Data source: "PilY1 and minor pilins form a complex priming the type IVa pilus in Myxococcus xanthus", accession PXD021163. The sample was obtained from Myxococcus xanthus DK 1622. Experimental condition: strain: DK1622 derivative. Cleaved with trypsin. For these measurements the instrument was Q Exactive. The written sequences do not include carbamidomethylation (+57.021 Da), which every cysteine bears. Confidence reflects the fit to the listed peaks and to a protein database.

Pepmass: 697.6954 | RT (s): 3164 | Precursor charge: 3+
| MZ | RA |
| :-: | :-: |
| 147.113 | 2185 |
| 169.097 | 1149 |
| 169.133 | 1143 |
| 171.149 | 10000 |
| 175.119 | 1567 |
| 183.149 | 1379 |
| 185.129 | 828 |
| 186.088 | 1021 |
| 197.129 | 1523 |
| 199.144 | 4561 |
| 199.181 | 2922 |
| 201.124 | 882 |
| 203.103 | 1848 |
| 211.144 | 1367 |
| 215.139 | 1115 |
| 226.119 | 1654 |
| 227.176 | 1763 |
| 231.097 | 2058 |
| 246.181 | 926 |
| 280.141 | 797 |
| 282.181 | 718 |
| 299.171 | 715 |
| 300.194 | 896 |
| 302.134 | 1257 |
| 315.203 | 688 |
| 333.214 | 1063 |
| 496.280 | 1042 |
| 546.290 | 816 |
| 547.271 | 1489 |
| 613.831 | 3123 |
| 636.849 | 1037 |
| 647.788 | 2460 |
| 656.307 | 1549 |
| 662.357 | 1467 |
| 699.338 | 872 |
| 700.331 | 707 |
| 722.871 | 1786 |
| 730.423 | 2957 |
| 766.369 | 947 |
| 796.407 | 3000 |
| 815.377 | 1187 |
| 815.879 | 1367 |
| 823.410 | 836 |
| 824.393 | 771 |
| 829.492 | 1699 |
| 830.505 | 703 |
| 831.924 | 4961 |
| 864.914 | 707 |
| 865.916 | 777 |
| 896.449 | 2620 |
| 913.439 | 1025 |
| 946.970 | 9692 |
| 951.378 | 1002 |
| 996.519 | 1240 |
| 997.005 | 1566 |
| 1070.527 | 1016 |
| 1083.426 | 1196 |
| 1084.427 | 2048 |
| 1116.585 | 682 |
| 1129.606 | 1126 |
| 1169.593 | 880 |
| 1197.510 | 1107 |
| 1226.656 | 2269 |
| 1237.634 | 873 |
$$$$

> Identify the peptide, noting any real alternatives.
* VVTEAFGDRPHLICYSVK (confidence 0.99)

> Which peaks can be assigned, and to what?
147.11 (y1) | 171.15 (a2) | 199.14 (b2) | 199.18 (int. LI-CO) | 201.12 (int. VT) | 203.10 (int. TE-CO) | 227.18 (int. LI) | 231.10 (int. TE) | 246.18 (y2) | 282.18 (b3-H2O) | 300.19 (b3) | 302.13 (int. TEA) | 315.20 (y3-H2O) | 333.21 (y3) | 496.28 (y4) | 636.85 (y10(2+)) | 656.31 (y5) | 722.87 (y12(2+)) | 796.41 (y13(2+)) | 823.41 (y14-NH3(2+)) | 831.92 (y14(2+)) | 896.45 (y15(2+)) | 946.97 (y16(2+)) | 1116.59 (y9)

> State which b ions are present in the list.
b2 and b3.

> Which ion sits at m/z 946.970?
m/z 946.970 is y16(2+): the last 16 residues (TEAFGDRPHLICYSVK), charge 2+.

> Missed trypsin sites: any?
Missed cleavages: none.